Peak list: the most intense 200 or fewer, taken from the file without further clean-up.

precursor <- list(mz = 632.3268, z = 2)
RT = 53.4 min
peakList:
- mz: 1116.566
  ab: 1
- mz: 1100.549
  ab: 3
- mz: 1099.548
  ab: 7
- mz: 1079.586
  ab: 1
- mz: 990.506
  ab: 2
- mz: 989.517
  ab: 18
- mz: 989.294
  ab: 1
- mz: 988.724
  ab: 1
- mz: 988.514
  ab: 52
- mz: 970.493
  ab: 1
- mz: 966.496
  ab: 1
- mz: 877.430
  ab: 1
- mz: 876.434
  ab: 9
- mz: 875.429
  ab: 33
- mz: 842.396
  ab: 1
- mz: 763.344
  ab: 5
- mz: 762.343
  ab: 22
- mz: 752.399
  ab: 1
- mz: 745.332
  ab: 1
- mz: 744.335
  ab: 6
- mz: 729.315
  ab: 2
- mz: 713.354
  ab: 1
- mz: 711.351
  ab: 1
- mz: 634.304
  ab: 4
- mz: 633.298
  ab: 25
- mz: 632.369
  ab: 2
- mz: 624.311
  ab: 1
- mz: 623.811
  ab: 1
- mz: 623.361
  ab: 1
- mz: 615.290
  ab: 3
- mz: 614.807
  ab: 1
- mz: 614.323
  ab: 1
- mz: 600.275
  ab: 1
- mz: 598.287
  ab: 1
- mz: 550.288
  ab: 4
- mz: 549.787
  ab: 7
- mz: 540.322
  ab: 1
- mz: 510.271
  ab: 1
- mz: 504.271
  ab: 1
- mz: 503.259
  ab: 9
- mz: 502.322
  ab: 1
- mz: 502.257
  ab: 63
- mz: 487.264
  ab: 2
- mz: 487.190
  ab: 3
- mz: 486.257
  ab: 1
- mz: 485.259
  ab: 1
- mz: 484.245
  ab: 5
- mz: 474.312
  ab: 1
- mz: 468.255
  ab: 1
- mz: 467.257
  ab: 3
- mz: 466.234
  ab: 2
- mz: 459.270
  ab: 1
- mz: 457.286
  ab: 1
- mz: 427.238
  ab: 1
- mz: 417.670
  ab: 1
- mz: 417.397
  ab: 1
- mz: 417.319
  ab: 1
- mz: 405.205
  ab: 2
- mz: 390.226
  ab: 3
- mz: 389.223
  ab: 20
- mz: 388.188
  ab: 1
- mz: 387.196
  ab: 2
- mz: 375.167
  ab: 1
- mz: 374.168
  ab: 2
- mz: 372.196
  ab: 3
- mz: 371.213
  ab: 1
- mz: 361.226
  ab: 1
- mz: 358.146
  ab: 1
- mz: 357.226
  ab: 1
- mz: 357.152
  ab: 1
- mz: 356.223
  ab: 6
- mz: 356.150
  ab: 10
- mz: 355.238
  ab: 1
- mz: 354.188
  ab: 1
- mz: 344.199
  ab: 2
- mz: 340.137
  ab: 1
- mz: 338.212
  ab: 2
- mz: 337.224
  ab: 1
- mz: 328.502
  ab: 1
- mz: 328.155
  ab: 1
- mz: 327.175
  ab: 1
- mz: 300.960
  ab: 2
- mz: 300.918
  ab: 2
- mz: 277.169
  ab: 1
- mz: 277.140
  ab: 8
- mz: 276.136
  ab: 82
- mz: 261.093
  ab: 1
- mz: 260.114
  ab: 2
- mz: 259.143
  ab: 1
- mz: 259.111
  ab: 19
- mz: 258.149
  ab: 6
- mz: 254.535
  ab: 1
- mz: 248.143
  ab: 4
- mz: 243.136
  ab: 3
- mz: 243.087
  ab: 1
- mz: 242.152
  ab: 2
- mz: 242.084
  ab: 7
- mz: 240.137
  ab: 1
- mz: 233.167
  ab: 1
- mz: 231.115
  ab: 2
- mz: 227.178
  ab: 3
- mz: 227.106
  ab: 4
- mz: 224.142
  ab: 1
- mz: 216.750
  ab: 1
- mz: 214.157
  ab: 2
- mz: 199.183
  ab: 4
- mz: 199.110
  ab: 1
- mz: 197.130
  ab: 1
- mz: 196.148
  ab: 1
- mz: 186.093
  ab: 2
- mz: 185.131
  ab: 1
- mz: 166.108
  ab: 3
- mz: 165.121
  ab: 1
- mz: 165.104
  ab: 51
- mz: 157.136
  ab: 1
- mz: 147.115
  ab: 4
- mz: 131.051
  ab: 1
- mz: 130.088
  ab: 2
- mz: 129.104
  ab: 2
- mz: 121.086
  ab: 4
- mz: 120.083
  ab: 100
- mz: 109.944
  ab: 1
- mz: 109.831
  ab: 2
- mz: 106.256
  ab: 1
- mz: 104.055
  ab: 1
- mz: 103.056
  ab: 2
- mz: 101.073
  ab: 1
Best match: FQLLEMPEEK
Match confidence: secure
PTMs: none | Error: +13.7 ppm | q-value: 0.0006 | Order taken from the database: E5-M6
Matched peaks: [(101.07, "immonium Q"), (104.06, "immonium M"), (120.08, "immonium F"), (121.09, "immonium F 13C"), (129.10, "y1-H2O"), (130.09, "y1-NH3"), (147.12, "y1"), (199.11, "PE-CO internal"), (199.18, "LL-CO internal"), (214.16, "QL-CO internal"), (227.11, "PE internal"), (227.18, "LL internal"), (242.15, "QL internal"), (243.14, "LE internal"), (248.14, "a2"), (258.15, "y2-H2O"), (259.11, "b2-NH3"), (260.11, "b2-NH3 13C"), (261.09, "EM internal"), (276.14, "b2"), (277.14, "b2 13C"), (338.21, "LLE-H2O internal"), (340.14, "EMP-H2O internal"), (355.24, "QLL internal"), (356.15, "PEE internal"), (356.22, "LLE internal"), (357.15, "PEE internal 13C"), (357.23, "LLE internal 13C"), (358.15, "EMP internal"), (361.23, "a3"), (371.21, "b3-H2O"), (372.20, "b3-NH3"), (387.20, "y3-H2O"), (389.22, "b3"), (390.23, "b3 13C"), (405.21, "y3"), (484.25, "y4-H2O"), (487.19, "EMPE internal"), (487.26, "LLEM internal"), (502.26, "y4"), (503.26, "y4 13C"), (549.79, "y9-H2O++"), (550.29, "y9-H2O++ 13C"), (614.32, "b5-NH3"), (615.29, "y5-H2O"), (623.81, "precursor-NH3++"), (624.31, "precursor-NH3++ 13C"), (744.34, "y6-H2O"), (745.33, "y6-H2O 13C"), (762.34, "y6"), (763.34, "y6 13C"), (875.43, "y7"), (876.43, "y7 13C"), (877.43, "y7 13C2"), (988.51, "y8"), (989.52, "y8 13C"), (1099.55, "y9-NH3"), (1100.55, "y9-NH3 13C"), (1116.57, "y9")]

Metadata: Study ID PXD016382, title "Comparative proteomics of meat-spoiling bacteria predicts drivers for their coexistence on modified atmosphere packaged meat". Cleavage enzyme: trypsin. Measured on Q Exactive HF-X (HCD).